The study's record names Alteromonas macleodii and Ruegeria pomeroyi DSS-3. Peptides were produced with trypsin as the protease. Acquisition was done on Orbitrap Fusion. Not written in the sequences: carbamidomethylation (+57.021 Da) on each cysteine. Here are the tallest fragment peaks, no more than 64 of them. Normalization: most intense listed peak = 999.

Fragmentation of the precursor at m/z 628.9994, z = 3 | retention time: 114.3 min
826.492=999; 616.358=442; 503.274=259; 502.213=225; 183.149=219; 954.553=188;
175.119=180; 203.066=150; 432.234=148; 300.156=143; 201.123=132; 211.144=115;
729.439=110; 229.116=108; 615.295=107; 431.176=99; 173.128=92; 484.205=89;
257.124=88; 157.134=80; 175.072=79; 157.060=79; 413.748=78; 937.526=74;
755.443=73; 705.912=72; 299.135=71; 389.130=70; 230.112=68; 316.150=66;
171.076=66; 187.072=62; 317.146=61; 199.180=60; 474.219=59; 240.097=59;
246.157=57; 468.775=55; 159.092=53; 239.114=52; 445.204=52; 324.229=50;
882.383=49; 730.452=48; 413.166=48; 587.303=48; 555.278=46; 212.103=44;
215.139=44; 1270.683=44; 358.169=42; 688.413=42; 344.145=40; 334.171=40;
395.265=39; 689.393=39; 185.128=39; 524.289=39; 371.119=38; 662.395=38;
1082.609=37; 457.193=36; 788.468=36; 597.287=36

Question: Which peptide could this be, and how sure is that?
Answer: SDLDAISTQQPILAWAR (99%)

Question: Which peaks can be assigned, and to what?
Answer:
- 157.134: int. AI-CO
- 159.092: imm(W)
- 173.128: int. IS-CO
- 175.072: a2+
- 175.119: y1+
- 183.149: int. PI-CO
- 185.128: int. AI
- 187.072: int. DA
- 201.123: int. IS
- 203.066: b2+
- 211.144: int. PI
- 212.103: int. TQ-H2O
- 229.116: int. DL
- 230.112: int. TQ
- 246.157: y2+
- 257.124: int. QQ
- 299.135: int. STQ-H2O
- 300.156: int. LDA
- 316.150: b3+
- 317.146: int. STQ
- 324.229: int. PIL
- 344.145: int. DLD
- 358.169: int. TQQ
- 395.265: int. PILA
- 413.166: b4-H2O+
- 413.748: y7++
- 431.176: b4+
- 432.234: y3+
- 445.204: int. STQQ
- 474.219: a5+
- 484.205: b5-H2O+
- 502.213: b5+
- 503.274: y4+
- 587.303: a6+
- 597.287: b6-H2O+
- 615.295: b6+
- 616.358: y5+
- 729.439: y6+
- 826.492: y7+
- 937.526: y8-NH3+
- 954.553: y8+
- 1082.609: y9+
- 1270.683: y11+

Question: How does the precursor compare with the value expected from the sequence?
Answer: The m/z should be 628.9987 in theory, so the error is +1.2 ppm.